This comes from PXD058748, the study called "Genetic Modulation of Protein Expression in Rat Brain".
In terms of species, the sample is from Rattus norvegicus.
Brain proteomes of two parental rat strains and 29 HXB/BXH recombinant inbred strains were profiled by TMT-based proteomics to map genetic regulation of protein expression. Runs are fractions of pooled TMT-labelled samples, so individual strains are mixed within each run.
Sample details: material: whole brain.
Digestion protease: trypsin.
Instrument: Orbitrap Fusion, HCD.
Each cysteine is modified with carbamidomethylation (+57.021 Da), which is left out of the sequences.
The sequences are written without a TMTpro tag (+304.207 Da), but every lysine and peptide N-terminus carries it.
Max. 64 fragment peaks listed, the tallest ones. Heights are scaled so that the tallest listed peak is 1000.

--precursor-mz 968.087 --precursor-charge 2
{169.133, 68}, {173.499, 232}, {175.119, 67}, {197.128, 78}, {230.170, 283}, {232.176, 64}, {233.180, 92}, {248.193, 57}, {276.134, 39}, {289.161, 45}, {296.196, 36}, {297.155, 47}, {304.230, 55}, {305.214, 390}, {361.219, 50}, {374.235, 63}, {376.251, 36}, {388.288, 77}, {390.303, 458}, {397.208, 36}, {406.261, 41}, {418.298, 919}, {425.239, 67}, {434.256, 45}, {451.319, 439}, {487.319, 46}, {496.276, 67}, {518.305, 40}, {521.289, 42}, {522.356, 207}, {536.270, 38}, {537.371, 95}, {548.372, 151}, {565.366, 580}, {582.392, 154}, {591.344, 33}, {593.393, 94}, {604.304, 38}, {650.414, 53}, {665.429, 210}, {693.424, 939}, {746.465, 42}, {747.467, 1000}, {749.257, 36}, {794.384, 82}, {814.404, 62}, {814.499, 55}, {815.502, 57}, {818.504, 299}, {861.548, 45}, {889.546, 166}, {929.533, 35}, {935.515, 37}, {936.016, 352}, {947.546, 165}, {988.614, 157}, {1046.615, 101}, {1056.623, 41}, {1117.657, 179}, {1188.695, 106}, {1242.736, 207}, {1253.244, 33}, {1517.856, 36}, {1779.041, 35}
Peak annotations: {"451.319": "y1 +K", "522.356": "y2 +A", "593.393": "y3 +A", "650.414": "y4 +G", "747.467": "y5 +P", "818.504": "y6 +A", "947.546": "y7 +E", "1046.615": "y8 +V", "1242.736": "y10 +PV", "1517.856": "y12 +FQ", "418.298": "b1 +I", "565.366": "b2 +F", "693.424": "b3 +Q", "889.546": "b5 +PV", "988.614": "b6 +V", "1117.657": "b7 +E", "1188.695": "b8 +A", "929.533": "y7-H2O", "390.303": "a1", "537.371": "a2", "665.429": "a3", "861.548": "a5", "169.133": "int(PV-CO)", "197.128": "int(PV)", "276.134": "int(FQ)", "296.196": "int(PVV)", "297.155": "int(APGA)", "397.208": "int(VEAP)", "425.239": "int(PVVE)", "496.276": "int(PVVEA)", "305.214": "intact tag"}
Possible sequences:
1. IFQPVVEAPGAAK (highly likely)
Modified residues: only the fixed ones; Chemical formula: C78[13C]14H149N17[15N]4O23; Cleavages seen: 11 of 12; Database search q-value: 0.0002; Order not shown by the fragments: P4-V5